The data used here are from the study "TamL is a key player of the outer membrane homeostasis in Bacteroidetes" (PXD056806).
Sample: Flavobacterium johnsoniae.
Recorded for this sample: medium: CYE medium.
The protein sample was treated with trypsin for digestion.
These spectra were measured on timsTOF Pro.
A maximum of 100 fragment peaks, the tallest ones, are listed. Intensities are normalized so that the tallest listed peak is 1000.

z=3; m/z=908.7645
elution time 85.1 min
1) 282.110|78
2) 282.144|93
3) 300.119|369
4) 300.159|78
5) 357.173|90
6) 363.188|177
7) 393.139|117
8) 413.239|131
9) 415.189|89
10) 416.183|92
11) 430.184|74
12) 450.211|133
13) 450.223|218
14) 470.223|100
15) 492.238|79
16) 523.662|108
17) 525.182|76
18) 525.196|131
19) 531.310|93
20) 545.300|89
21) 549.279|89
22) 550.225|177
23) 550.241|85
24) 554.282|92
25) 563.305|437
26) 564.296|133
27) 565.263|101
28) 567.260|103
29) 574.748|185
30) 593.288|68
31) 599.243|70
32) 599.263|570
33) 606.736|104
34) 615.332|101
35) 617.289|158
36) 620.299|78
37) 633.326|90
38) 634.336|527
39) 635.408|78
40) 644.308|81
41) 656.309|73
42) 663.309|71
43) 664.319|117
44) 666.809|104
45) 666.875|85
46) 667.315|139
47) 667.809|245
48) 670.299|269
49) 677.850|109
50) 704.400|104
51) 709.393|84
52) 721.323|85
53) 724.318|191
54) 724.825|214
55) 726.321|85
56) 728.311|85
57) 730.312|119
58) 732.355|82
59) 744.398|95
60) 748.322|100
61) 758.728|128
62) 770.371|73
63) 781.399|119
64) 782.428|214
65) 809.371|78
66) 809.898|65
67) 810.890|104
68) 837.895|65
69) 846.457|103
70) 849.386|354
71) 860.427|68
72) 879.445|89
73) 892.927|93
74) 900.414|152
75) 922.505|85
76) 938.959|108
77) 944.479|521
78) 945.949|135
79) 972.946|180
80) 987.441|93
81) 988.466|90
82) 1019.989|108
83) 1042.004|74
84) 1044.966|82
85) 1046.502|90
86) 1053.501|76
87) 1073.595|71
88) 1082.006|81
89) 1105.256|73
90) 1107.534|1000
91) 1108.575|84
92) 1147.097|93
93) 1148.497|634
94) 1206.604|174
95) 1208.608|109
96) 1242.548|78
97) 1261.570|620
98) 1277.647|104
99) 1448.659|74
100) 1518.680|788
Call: TPM[+15.9949]GFLGEPSDIADAVYYFALSESK
P(correct): 60%
Alternatives: TPMGYLGEPSDIADAVYYFALSESK (confidence 30%)
Different peptides fit this precursor.
Peak identities (first sequence): 282.110: PSD-18 internal, 282.144: b3-64, 300.119: PSD internal, 363.188: y3, 450.223: y4, 545.300: y5-18, 550.241: b5, 554.282: y9(2+), 563.305: y5, 634.336: y6, 663.309: b6, 732.355: y13(2+), 781.399: y7, 837.895: y15-17(2+), 849.386: b8, 944.479: y8, 1107.534: y9, 1148.497: b11, 1206.604: y10, 1261.570: b12, 1277.647: y11, 1518.680: b15